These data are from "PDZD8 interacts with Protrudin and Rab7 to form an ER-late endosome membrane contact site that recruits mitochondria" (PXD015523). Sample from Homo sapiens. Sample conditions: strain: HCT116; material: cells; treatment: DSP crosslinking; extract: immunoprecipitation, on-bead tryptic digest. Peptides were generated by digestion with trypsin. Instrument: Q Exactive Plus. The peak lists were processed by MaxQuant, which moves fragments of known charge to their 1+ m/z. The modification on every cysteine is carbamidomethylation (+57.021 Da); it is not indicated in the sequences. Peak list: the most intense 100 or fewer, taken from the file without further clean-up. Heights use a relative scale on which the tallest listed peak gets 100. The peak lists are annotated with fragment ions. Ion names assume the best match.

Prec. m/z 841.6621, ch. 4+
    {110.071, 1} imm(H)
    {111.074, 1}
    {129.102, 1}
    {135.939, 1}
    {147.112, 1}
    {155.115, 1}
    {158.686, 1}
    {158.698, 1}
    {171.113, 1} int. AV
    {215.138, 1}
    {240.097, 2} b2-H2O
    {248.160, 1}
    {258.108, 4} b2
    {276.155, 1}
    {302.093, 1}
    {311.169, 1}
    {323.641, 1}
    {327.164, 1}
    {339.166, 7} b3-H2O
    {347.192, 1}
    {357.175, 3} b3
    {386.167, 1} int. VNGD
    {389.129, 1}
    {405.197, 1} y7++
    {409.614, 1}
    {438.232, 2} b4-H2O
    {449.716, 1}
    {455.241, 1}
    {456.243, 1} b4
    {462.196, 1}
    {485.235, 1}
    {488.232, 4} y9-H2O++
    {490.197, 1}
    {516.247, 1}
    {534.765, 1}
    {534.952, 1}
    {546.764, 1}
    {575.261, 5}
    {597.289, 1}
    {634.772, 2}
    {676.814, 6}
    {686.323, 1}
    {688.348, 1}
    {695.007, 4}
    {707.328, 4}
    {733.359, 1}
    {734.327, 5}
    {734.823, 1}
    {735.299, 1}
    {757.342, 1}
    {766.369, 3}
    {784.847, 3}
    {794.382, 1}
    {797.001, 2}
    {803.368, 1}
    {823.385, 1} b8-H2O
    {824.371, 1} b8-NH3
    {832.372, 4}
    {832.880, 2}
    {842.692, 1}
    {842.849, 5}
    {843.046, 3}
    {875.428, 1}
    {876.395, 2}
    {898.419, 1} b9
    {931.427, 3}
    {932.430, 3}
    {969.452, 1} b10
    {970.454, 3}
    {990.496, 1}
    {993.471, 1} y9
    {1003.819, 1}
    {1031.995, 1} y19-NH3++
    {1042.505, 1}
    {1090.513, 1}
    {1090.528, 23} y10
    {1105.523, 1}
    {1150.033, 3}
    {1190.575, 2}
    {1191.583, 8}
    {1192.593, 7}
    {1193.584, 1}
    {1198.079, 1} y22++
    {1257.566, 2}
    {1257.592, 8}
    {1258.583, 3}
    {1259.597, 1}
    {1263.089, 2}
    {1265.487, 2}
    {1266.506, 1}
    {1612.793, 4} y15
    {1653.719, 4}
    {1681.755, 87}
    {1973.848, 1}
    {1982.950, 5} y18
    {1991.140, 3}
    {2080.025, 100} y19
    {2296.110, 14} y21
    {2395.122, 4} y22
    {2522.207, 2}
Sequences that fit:
1. EQVVNGDVGAVSEPPCLPKEPAPPSPESHSPR, 90%
PTMs: only the fixed ones
Calculated monoisotopic mass: 3362.6201 Da
From protein: Acyl-CoA-binding domain-containing protein 4 (ACBD4, Q8NC06)
Neutral mass: 3362.619 Da